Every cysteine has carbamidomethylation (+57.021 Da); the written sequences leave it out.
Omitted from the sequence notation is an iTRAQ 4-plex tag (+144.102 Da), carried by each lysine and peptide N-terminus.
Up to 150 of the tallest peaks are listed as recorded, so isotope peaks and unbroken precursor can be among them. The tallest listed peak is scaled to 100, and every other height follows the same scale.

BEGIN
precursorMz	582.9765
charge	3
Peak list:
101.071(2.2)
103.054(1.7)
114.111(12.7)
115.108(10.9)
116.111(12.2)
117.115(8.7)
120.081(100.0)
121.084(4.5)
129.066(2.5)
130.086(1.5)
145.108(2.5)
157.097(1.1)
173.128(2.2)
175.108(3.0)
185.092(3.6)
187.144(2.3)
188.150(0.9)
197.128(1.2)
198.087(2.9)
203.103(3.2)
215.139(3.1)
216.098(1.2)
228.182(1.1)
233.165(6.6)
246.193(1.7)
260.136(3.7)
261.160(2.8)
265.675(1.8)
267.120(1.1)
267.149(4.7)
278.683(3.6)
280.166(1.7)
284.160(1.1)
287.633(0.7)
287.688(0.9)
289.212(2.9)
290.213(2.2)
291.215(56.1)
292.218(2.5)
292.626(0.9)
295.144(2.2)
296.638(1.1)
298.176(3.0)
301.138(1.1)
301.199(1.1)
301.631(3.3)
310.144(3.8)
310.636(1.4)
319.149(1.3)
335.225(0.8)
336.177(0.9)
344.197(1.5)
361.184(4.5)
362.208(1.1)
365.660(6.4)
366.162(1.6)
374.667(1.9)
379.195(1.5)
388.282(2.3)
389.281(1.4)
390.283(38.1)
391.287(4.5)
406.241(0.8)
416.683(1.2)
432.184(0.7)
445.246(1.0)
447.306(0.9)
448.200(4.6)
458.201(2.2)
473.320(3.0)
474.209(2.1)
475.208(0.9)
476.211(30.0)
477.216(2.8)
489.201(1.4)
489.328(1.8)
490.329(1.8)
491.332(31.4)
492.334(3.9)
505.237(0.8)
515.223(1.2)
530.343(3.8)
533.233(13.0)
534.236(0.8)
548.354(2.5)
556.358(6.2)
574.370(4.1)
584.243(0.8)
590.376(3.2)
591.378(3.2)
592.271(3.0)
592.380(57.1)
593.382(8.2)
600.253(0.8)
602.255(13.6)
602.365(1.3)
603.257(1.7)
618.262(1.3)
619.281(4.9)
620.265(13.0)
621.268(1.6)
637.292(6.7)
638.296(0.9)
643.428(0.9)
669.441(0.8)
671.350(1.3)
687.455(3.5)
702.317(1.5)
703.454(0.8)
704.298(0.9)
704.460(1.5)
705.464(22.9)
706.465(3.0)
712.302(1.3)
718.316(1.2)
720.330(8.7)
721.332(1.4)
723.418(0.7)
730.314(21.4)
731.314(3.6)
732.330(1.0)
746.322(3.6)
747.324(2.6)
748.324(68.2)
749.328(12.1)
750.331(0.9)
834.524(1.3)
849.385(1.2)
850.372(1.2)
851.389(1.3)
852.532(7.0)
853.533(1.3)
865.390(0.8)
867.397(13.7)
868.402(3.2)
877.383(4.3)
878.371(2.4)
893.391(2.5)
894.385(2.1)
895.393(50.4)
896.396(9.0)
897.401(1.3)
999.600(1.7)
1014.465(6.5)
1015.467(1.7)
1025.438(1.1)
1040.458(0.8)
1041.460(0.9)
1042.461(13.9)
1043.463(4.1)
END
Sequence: DTN[+0.9840]GSQFFITTVK (0.99)
Modifications: deamidation on N3 | Molecular formula: C73[13C]6H123N17[15N]2O25 | Monoisotopic mass: 1745.9080 Da | Error: -0.2 ppm | Intensity explained: 84% | Cleavages seen: 12 of 12 | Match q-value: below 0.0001 | Taxon: Mus musculus | Stretches of unproven order: none
Peak identities:
- 101.071: imm Q
- 114.111: reporter ion
- 115.108: reporter ion
- 116.111: reporter ion
- 117.115: reporter ion
- 120.081: imm F
- 121.084: imm F isotope
- 145.108: intact tag
- 175.108: internal-TT-28
- 185.092: internal-TT-18
- 187.144: internal-IT-28
- 197.128: internal-IT-18
- 198.087: internal-SQ-18
- 203.103: internal-TT
- 215.139: internal-IT
- 216.098: internal-SQ
- 233.165: internal-FI-28
- 260.136: b(1)
- 261.160: internal-FI
- 267.149: internal-FF-28
- 287.688: y(4)-18^2
- 291.215: y(1)
- 292.218: y(1) isotope
- 295.144: internal-FF
- 344.197: internal-FIT-18
- 361.184: b(2)
- 362.208: internal-FIT
- 390.283: y(2)
- 391.287: y(2) isotope
- 458.201: b(3)-18
- 473.320: y(3)-18
- 476.211: b(3)
- 477.216: b(3) isotope
- 491.332: y(3)
- 492.334: y(3) isotope
- 505.237: a(4)
- 515.223: b(4)-18
- 533.233: b(4)
- 534.236: b(4) isotope
- 574.370: y(4)-18
- 592.271: a(5)
- 592.380: y(4)
- 593.382: y(4) isotope
- 602.255: b(5)-18
- 603.257: b(5)-18 isotope
- 620.265: b(5)
- 621.268: b(5) isotope
- 687.455: y(5)-18
- 705.464: y(5)
- 706.465: y(5) isotope
- 720.330: a(6)
- 721.332: a(6) isotope
- 730.314: b(6)-18
- 731.314: b(6)-18 isotope
- 748.324: b(6)
- 749.328: b(6) isotope
- 750.331: b(6) 2nd isotope
- 834.524: y(6)-18
- 852.532: y(6)
- 853.533: y(6) isotope
- 867.397: a(7)
- 868.402: a(7) isotope
- 877.383: b(7)-18
- 878.371: b(7)-17
- 895.393: b(7)
- 896.396: b(7) isotope
- 897.401: b(7) 2nd isotope
- 999.600: y(7)
- 1014.465: a(8)
- 1015.467: a(8) isotope
- 1025.438: b(8)-17
- 1042.461: b(8)
- 1043.463: b(8) isotope

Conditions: This sample is of Mus musculus origin. Conditions of this sample: material: sperm; itraq mix: Cmtm4 knockout and wild type. Enzyme used for proteolysis: trypsin. Spectrometer: Q Exactive.